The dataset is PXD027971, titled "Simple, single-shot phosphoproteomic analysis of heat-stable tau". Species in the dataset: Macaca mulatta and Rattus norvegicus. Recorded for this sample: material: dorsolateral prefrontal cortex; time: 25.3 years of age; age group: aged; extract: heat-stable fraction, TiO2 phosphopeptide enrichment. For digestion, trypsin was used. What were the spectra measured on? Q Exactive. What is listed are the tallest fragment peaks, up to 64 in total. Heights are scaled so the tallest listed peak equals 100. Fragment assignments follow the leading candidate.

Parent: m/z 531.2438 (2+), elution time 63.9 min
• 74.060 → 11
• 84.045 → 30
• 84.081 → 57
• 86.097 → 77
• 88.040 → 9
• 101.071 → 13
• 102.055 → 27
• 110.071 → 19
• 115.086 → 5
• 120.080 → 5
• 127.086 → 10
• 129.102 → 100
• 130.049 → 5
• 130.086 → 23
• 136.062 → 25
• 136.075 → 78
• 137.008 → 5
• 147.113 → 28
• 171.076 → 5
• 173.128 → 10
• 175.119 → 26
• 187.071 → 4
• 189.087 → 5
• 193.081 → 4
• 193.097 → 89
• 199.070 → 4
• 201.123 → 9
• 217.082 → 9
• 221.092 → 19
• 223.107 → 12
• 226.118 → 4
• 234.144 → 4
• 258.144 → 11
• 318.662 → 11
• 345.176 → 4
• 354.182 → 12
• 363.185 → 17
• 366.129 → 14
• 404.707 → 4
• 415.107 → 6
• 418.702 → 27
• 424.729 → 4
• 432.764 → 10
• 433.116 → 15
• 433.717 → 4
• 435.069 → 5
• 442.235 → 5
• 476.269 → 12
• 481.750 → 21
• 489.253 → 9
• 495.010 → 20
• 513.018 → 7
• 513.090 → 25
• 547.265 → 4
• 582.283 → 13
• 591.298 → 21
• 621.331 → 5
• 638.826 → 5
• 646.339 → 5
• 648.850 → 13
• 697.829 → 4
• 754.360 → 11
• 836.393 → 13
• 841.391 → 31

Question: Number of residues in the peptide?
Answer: Peptide length = 9 residues.

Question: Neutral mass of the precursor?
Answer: 1060.473 Da, calculated as (m/z − 1.00728) × 2.

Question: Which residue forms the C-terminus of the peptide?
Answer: K (lysine).

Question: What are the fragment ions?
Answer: {"y(1)": 147.113, "y(3)": 363.185, "y(4)": 476.269, "y(5)": 591.298, "y(6)": 754.360, "y(7)": 841.391, "b(2)": 221.092, "y(1)-H2O": 129.102, "y(1)-NH3": 130.086, "y(2)-H2O": 258.144, "y(3)-H2O": 345.176, "a(2)": 193.097, "internal SYD": 366.129, "imm E-H2O": 84.045, "imm K-NH3": 84.081, "imm L/I": 86.097, "imm D": 88.040, "imm E": 102.055, "imm Y": 136.075}

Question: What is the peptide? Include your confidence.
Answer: GYSYDISEK [almost certain, 99%]

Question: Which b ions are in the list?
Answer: b2.

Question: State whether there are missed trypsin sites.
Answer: No, none.

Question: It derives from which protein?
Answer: Microtubule-associated protein 1B (EGK_16567, G7MU92, Macaca mulatta), residues 1954 to 1962 (other genes whose proteins hold it: 1).